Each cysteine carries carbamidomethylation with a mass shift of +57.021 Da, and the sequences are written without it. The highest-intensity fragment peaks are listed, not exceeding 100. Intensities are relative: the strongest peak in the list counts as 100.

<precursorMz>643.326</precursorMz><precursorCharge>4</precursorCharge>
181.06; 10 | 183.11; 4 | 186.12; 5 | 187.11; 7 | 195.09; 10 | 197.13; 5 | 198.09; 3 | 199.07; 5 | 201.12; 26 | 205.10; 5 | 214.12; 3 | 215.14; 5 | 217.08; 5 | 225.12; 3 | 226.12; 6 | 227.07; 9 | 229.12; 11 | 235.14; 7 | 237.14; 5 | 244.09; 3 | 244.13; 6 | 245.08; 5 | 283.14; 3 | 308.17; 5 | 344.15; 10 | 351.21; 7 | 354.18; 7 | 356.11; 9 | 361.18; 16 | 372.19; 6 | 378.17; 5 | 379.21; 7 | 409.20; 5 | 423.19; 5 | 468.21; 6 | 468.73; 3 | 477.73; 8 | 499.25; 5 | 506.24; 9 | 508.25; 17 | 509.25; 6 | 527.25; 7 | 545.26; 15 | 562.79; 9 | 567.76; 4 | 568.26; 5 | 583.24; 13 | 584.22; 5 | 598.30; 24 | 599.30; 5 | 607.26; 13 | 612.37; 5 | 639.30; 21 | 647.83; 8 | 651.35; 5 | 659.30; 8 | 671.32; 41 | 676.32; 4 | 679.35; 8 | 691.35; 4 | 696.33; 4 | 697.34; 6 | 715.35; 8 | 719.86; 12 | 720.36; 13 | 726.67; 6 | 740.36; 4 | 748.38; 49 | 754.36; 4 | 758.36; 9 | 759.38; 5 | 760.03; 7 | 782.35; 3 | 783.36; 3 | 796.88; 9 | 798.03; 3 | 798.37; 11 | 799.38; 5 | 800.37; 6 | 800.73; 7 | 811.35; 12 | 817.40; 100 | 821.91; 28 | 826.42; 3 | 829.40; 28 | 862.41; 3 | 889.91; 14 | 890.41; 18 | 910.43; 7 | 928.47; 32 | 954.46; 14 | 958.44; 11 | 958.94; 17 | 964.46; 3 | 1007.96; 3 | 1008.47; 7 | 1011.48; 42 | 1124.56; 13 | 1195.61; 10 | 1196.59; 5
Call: GLSDDKVNVFGGSVAIGHPLGCSGAR, 99%
Modified residues: only the fixed ones; Elemental formula: C109H176N34O36S; From protein: acetyl-CoA C-acetyltransferase (BJF96_g4310, A0A2J8ECN1); Residues: 338-363; Organism: Verticillium dahliae
Fragment annotation: {"607.26": "y6", "817.40": "y8", "409.20": "y8 2+", "954.46": "y9", "477.73": "y9 2+", "1011.48": "y10", "506.24": "y10 2+", "1124.56": "y11", "562.79": "y11 2+", "1195.61": "y12", "598.30": "y12 2+", "647.83": "y13 2+", "691.35": "y14 2+", "719.86": "y15 2+", "748.38": "y16 2+", "499.25": "y16 3+", "821.91": "y17 2+", "800.73": "y24 3+", "715.35": "b7", "829.40": "b8", "928.47": "b9", "800.37": "y8-NH3", "468.73": "y9-H2O 2+", "183.11": "internal-LS-H2O", "186.12": "internal-VN-CO", "187.11": "internal-SV", "195.09": "internal-GH", "201.12": "internal-LS", "205.10": "internal-FG", "214.12": "internal-VN", "244.13": "internal-DK", "308.17": "internal-IGH", "361.18": "internal-NVF", "379.21": "internal-AIGH"}

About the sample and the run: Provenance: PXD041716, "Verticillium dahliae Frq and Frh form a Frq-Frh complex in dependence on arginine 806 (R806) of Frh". The sample comes from Verticillium dahliae JR2. Conditions of this sample: strain: JR2; material: mycelium; medium: simulated xylem medium (liquid); time: 2 days. Cleaved with trypsin. MS2 spectra: HCD, acquired on Q Exactive HF.